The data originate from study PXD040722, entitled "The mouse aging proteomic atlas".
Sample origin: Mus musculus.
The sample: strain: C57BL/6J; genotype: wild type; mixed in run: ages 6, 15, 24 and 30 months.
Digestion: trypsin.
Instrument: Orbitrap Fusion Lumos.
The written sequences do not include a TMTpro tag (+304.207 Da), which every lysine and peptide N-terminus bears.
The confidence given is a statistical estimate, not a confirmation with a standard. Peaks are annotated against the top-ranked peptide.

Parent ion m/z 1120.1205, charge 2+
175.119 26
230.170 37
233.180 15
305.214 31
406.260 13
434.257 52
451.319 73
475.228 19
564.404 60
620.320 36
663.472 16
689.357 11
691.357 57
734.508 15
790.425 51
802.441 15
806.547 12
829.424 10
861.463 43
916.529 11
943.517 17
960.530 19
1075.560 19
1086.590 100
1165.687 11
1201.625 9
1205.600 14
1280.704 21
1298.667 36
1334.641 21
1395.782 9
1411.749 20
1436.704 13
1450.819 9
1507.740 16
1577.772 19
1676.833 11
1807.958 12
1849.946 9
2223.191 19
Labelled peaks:
tag ion	305.21
a1	406.26
b1	434.26
y1	451.32
y2	564.40
b3	620.32
y3	663.47
b4	691.36
y4	734.51
b5	790.43
b6	861.46
b7	960.53
b8	1075.56
Suggested sequence: EGEAVAVDEETAAVLK
Estimated confidence: 99%
Other possibilities: none in contention
Mods: only the fixed ones | Precursor error: +1.1 ppm | Explained intensity: 48% | Protein match: Arsenite methyltransferase (As3mt, Q91WU5) | Species: Mus musculus | Precursor neutral mass: 2238.226 Da | Order not fixed by the main ion series: G2-E3, E9-A12